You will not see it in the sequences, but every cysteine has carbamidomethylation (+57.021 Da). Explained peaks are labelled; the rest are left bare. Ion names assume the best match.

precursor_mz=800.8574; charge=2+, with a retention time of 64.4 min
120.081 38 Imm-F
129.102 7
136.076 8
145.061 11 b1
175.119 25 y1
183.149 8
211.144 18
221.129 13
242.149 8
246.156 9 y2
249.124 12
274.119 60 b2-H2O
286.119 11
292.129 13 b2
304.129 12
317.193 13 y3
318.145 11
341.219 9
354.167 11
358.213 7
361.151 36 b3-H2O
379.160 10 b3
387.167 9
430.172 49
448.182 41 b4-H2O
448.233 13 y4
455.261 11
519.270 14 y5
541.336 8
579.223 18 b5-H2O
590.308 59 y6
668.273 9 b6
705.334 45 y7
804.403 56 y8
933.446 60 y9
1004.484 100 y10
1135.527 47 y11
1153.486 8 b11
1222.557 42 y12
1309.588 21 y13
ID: (carb)-TFSSMAEVDAAMAAR (very high, 99%)
PTMs: carbamylation on the N-terminus
Elemental formula: C65H105N19O24S2
Theoretical neutral mass: 1599.7021 Da
Matched intensity: 78%
Protein match: Heterogeneous nuclear ribonucleoproteins A2/B1 (HNRNPA2B1, P22626)
Precursor neutral mass: 1599.700 Da

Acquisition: Taxonomy: Homo sapiens. Sample details: clinical group: histologically normal; time: adult; material: monocytes; extract: basic reversed-phase peptide fractionation; method: basic reversed-phase fractionation, LTQ Orbitrap Elite; fraction: 07. Ions fragmented via HCD.